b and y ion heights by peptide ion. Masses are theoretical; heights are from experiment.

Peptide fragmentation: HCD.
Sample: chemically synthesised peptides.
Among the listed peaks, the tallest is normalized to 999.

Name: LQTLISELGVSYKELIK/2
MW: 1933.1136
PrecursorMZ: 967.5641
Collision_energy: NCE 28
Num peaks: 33
147.113 125 y1
242.150 475 b2
260.197 125 y2
343.198 400 b3
373.281 75 y3
456.282 325 b4
502.324 75 y4
569.366 150 b5
630.419 100 y5
656.398 25 b6
683.385 25 y12^2
739.927 25 y13^2
781.427 50 b14^2
785.440 100 b7
793.482 75 y6
796.469 100 y14^2
837.969 50 b15^2
846.993 275 y15^2
880.514 400 y7
898.524 50 b8
911.022 75 y16^2
955.546 50 b9
979.582 125 y8
1036.604 724 y9
1054.614 25 b10
1149.688 375 y10
1278.730 200 y11
1365.762 999 y12
1478.846 375 y13
1561.847 50 b14
1591.931 100 y14
1674.931 100 b15
1692.978 200 y15

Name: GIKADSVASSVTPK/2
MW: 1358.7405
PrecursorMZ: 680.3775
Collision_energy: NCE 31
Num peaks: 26
147.113 380 y1
171.113 60 b2
244.166 749 y2
299.208 60 b3
345.213 250 y3
370.245 310 b4
444.282 20 y4
485.272 140 b5
531.314 50 y5
558.798 30 b12^2
572.304 70 b6
595.325 999 y12^2
618.346 120 y6
651.867 30 y13^2
671.372 240 b7
689.383 250 y7
742.409 40 b8
788.451 100 y8
829.441 20 b9
875.483 190 y9
916.473 30 b10
990.510 410 y10
1015.542 30 b11
1061.547 599 y11
1116.589 90 b12
1189.642 80 y12

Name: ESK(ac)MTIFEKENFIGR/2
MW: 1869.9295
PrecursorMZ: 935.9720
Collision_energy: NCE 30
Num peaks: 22
175.119 80 y1
232.140 200 y2
345.224 110 y3
387.187 470 b3
492.293 60 y4
518.228 70 b4
570.296 20 y9^2
606.336 210 y5
619.276 100 b5
626.838 20 y10^2
677.362 100 y11^2
732.360 30 b6
735.378 260 y6
742.882 130 y12^2
827.935 120 y13^2
863.473 370 y7
871.451 120 y14^2
992.516 340 y8
1139.584 999 y9
1252.668 370 y10
1353.716 509 y11
1484.757 240 y12

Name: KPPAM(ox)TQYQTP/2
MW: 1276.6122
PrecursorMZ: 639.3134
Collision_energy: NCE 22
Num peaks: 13
116.071 450 y1
217.118 420 y2
226.155 30 b2
345.177 30 y3
467.229 30 b8^2
508.240 10 y4
531.258 170 b9^2
541.280 30 b5
581.782 999 b10^2
770.387 50 b7
933.450 120 b8
1061.508 270 b9
1162.556 330 b10

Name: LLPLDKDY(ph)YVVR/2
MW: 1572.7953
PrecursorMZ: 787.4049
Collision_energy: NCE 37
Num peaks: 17
175.119 250 y1
227.175 100 b2
274.187 100 y2
324.228 30 b3
373.256 50 y3
511.739 200 y7^2
536.319 90 y4
569.252 310 y8^2
625.794 270 y9^2
674.321 999 y10^2
730.863 60 y11^2
779.349 360 y5
894.376 500 y6
1022.471 430 y7
1137.498 529 y8
1250.582 200 y9
1347.634 260 y10

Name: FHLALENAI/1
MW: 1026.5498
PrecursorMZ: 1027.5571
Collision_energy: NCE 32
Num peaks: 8
285.135 869 b2
398.219 999 b3
469.256 609 b4
582.340 290 b5
711.382 310 b6
825.425 190 b7
880.489 40 y8
896.462 230 b8

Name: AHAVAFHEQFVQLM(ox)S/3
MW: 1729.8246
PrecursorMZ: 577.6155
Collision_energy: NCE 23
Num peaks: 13
106.050 20 y1
209.103 80 b2
253.085 190 y2
280.140 30 b3
366.169 70 y3
379.209 10 b4
496.241 40 b9^2
569.775 190 b10^2
619.309 260 b11^2
683.339 999 b12^2
739.881 390 b13^2
813.398 20 b14^2
1237.611 30 b11

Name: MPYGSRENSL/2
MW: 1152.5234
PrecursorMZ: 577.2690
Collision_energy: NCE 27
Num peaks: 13
132.102 20 y1
219.134 30 y2
229.101 70 b2
392.164 90 b3
449.185 10 b4
463.222 80 y8^2
468.206 20 b8^2
511.749 999 y9^2
705.353 40 y6
762.374 270 y7
925.437 400 y8
935.404 30 b8
1022.490 340 y9

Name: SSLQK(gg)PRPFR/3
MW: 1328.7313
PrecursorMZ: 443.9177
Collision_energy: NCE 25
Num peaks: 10
175.071 130 b2
175.119 20 y1
336.701 170 y5^2
416.214 20 b4
419.240 30 y3
457.770 290 y6^2
521.799 879 y7^2
578.341 999 y8^2
621.857 310 y9^2
658.352 10 b5